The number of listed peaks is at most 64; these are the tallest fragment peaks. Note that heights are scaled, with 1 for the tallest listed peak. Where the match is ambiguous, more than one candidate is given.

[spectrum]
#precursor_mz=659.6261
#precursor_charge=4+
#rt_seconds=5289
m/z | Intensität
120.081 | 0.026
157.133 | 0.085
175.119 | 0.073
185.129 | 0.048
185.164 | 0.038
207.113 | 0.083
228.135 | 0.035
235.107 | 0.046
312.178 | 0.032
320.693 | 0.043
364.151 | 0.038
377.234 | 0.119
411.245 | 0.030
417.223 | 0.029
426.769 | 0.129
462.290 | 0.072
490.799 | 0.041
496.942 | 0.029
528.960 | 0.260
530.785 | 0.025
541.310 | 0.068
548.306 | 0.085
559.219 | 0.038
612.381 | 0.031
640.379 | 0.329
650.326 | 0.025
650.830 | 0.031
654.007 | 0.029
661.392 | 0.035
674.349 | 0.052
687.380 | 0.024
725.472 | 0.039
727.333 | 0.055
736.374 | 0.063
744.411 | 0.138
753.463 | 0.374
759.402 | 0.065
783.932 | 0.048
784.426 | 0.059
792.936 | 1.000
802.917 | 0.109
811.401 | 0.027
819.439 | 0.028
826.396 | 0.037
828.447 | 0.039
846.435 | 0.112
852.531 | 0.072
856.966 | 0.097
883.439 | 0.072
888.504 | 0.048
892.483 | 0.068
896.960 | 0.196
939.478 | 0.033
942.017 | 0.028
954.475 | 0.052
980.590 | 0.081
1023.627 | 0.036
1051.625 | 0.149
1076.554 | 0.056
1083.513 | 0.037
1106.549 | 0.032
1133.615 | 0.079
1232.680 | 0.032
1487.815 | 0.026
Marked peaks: 175.119 -> y1+ +R; 312.178 -> y2+ +H; 411.245 -> y3+ +V; 548.306 -> y4+ +H; 661.392 -> y5+ +I; 1133.615 -> y10+; 1232.680 -> y11+ +V; 1487.815 -> y14+ +PGT; 744.411 -> y14++; 792.936 -> y15++ +P; 528.960 -> y15+++; 828.447 -> y16++ +A; 856.966 -> y17++ +G; 892.483 -> y18++ +A; 942.017 -> y19++ +V; 541.310 -> b5+; 640.379 -> b6+ +V; 320.693 -> b6++; 753.463 -> b7+ +I; 377.234 -> b7++; 852.531 -> b8+ +V; 426.769 -> b8++; 462.290 -> b9++ +A; 980.590 -> b10+ +G; 490.799 -> b10++; 1051.625 -> b11+ +A; 783.932 -> y15-H2O++; 784.426 -> y15-NH3++; 612.381 -> a6+; 725.472 -> a7+; 1023.627 -> a11+; 228.135 -> internal NL
Top candidate: RGDLVVIVAGAPPGTVGSTNLIHVHR - confident
Chemical formula: C116H195N37O33
Explained intensity: 69%
Cleavages seen: 15 of 25
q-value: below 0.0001
Taxon: Mycobacterium tuberculosis
Precursor neutral mass: 2634.475 Da

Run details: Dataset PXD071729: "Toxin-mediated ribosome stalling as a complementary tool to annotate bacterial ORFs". The specimen is from Mycobacterium tuberculosis H37Rv. The protease used was trypsin. Measured on Orbitrap Eclipse.